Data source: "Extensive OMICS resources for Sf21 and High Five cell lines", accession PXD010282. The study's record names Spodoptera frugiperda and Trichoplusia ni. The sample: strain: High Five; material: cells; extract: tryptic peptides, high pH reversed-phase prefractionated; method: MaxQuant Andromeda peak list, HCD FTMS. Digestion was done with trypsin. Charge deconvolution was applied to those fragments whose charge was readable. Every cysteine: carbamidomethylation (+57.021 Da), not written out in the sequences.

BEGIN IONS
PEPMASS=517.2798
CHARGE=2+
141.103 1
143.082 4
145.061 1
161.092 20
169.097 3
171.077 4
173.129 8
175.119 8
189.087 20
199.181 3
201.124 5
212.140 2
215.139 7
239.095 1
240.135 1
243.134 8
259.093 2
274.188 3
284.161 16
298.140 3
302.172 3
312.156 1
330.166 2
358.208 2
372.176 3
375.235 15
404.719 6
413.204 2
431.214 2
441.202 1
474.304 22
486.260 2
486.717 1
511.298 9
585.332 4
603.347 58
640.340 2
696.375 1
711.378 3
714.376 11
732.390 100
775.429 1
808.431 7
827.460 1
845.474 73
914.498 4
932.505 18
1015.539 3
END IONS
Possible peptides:
#1 TSLEEVTVR (prob. 0.50)
#2 TSIEEVTVR (prob. 0.50)
The I/L forms fit the peaks equally well.
Ions assigned, assuming the first: 161.092 -> a2+ | 171.077 -> b2-H2O+ | 173.129 -> internal SL-CO | 175.119 -> y1+ | 189.087 -> b2+ | 201.124 -> internal SL | 215.139 -> internal LE-CO | 243.134 -> internal LE | 259.093 -> internal EE | 274.188 -> y2+ | 284.161 -> b3-H2O+ | 302.172 -> b3+ | 312.156 -> internal SLE-H2O | 330.166 -> internal SLE | 358.208 -> y3-NH3+ | 372.176 -> internal LEE | 375.235 -> y3+ | 413.204 -> b4-H2O+ | 431.214 -> b4+ | 474.304 -> y4+ | 585.332 -> y5-H2O+ | 603.347 -> y5+ | 714.376 -> y6-H2O+ | 732.390 -> y6+ | 827.460 -> y7-H2O+ | 845.474 -> y7+ | 914.498 -> y8-H2O+ | 932.505 -> y8+